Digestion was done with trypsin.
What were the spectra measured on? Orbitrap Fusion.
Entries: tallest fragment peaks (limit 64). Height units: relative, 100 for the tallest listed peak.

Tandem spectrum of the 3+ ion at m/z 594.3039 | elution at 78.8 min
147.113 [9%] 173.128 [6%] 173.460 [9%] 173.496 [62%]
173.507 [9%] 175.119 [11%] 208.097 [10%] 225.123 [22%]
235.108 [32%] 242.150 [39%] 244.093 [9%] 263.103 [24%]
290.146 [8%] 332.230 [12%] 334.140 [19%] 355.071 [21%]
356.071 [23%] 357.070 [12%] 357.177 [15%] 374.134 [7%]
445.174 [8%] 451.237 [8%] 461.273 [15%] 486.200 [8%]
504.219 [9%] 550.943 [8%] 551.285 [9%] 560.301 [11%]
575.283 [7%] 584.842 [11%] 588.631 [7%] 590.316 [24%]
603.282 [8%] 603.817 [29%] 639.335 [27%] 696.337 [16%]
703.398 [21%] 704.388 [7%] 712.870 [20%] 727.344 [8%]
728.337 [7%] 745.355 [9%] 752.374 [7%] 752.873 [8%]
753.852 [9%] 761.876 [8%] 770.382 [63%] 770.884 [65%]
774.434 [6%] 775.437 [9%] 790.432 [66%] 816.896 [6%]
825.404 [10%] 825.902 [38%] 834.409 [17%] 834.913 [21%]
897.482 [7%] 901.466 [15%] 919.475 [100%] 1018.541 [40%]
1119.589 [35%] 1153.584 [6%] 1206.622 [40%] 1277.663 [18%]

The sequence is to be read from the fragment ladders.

Precursor m/z 594.3039, charge 3+, neutral mass 1779.890 Da.

Reading from the C-terminal end, the y series starts at water plus a proton (19.018):
y1 147.113: +128.095 = K
y3 332.230: +185.117 = tentatively G + K, order unknown
y4 461.273: +129.043 = E
y5 590.316: +129.043 = E
y6 703.398: +113.082 = L/I
y7 790.432: +87.034 = S
y8 919.475: +129.043 = E
y9 1018.541: +99.066 = V
y10 1119.589: +101.048 = T
y11 1206.622: +87.033 = S
y12 1277.663: +71.041 = A
The gap from the last y ion to the whole peptide (MH+) is 503.23, which corresponds to a gap, left open

b series, N-terminal end first, starting from the mass of a proton (1.007):
b2 242.150: +241.143 = tentatively L/I + Q, order unknown
b3 357.177: +115.027 = D
b5 575.283: +218.106 = tentatively A + F, order unknown

The complement of y 1277.663 lies 147.06 from b 357.177: F

So far the sequence reads {241.143}DFASTVESLEE{185.117}K, with masses in place of the unread parts. L is written for L/I.

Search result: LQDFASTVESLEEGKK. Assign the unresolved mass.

LQ weighs 241.143, for the gap of 241.143.
GK weighs 185.116, for the gap of 185.117.
Whole peptide: calculated 1779.889 Da, measured 1779.890.

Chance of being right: 99%
Fragment assignments: 147.113 -> y1 | 332.230 -> y3 | 461.273 -> y4 | 590.316 -> y5 | 703.398 -> y6 | 790.432 -> y7 | 919.475 -> y8 | 1018.541 -> y9 | 1119.589 -> y10 | 560.301 -> y10++ | 1206.622 -> y11 | 603.817 -> y11++ | 1277.663 -> y12 | 639.335 -> y12++ | 712.870 -> y13++ | 770.382 -> y14++ | 834.409 -> y15++ | 242.150 -> b2 | 357.177 -> b3 | 575.283 -> b5 | 901.466 -> y8-H2O | 451.237 -> y8-H2O++ | 761.876 -> y14-NH3++ | 825.404 -> y15-H2O++ | 825.902 -> y15-NH3++ | 225.123 -> b2-NH3 | 745.355 -> b7-H2O | 588.631 -> precursor-NH3+++ | 235.108 -> internal DF-CO | 244.093 -> internal QD | 263.103 -> internal DF | 334.140 -> internal DFA | 770.884 -> y14++ M+1 | 834.913 -> y15++ M+1